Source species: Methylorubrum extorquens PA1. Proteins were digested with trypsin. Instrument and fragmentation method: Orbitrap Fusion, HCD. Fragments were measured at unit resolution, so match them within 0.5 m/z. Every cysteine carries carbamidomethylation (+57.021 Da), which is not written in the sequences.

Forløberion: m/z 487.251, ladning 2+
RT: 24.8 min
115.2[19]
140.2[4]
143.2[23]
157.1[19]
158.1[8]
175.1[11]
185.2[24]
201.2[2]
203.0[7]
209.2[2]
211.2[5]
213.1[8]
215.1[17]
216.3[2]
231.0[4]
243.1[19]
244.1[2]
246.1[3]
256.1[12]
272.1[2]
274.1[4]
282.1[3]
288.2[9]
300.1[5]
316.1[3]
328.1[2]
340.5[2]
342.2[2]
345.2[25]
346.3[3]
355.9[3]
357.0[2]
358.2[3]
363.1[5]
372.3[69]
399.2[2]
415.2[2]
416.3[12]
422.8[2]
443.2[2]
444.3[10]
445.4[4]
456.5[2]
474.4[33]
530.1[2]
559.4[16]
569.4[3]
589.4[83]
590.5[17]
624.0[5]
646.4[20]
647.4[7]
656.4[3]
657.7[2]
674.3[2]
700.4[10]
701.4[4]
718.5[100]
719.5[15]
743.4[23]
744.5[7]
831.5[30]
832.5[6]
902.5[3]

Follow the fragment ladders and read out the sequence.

The precursor ion (m/z 487.251, charge 2+) has a neutral mass of 972.487 Da.

We read the y series from the C-terminus, starting from water plus a proton (19.018):
y1 175.1: +156.1 = R
y2 274.1: +99.0 = V
y3 345.2: +71.1 = A
y4 474.4: +129.2 = E
y5 589.4: +115.0 = D
y6 718.5: +129.1 = E
y7 831.5: +113.0 = L/I
y8 902.5: +71.0 = A
MH+ minus the last y ion: 71.0 = A

b ladder as read from the N-terminus, with a proton (1.007) as the base:
b2 143.2: +142.2 = perhaps A + A
b3 256.1: +112.9 = L/I
b? 700.4: +444.3 = a stretch of undetermined residues
The last b ion falls 255.1 short of MH+ minus water, which corresponds to perhaps R + V (order unknown)

With a calculated mass of 972.488 Da, AAIEDEAVR is the matched peptide. These steps cannot tell L from I.

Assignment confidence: almost certain
Matched peaks: 115.2 (a2); 143.2 (b2); 157.1 (y1-H2O); 175.1 (y1); 256.1 (b3); 274.1 (y2); 345.2 (y3); 416.3 (y7^2+); 474.4 (y4); 589.4 (y5); 590.5 (y5 isotope); 700.4 (b7); 718.5 (y6); 719.5 (y6 isotope); 831.5 (y7); 832.5 (y7 isotope); 902.5 (y8)